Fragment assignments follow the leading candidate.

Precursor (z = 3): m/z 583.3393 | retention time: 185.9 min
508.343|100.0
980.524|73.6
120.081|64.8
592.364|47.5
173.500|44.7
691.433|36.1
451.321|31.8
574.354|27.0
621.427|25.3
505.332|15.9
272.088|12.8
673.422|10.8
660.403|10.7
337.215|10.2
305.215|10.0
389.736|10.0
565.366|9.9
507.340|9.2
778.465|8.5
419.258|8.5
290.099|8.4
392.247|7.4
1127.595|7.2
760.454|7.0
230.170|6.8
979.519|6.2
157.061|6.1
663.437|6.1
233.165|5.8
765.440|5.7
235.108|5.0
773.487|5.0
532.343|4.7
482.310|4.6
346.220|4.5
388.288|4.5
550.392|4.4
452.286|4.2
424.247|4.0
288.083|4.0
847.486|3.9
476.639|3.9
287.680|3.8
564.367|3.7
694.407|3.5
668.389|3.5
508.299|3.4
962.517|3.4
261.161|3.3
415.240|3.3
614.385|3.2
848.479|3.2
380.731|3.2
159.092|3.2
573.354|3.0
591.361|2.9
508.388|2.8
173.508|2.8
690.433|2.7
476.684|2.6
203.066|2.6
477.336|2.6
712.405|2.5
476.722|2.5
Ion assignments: 451.321 (y1); 508.343 (y2); 621.427 (y3); 392.247 (b1); 505.332 (b2); 592.364 (b3); 691.433 (b4); 778.465 (b5); 980.524 (b7); 1127.595 (b8); 574.354 (b3-H2O); 673.422 (b4-H2O); 760.454 (b5-H2O); 847.486 (b6-H2O); 962.517 (b7-H2O); 477.336 (a2); 564.367 (a3); 663.437 (a4); 203.066 (internal SD); 233.165 (internal FL-CO); 261.161 (internal FL); 272.088 (internal SSD-H2O); 290.099 (internal SSD); 120.081 (imm(F)); 305.215 (tag ion)
Putative IDs:
1) (+304.21)-SLSVSSDFLGK(+304.21): near certain, 99%
Formula: C66[13C]14H132N14[15N]4O24
Precursor mass error: -3.0 ppm
Cleavages seen: 9 of 10
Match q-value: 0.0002

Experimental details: The sample derives from Mus musculus. The enzyme used for digestion was trypsin. The peptide ions were fragmented by HCD; the mass spectrometer was Orbitrap Fusion.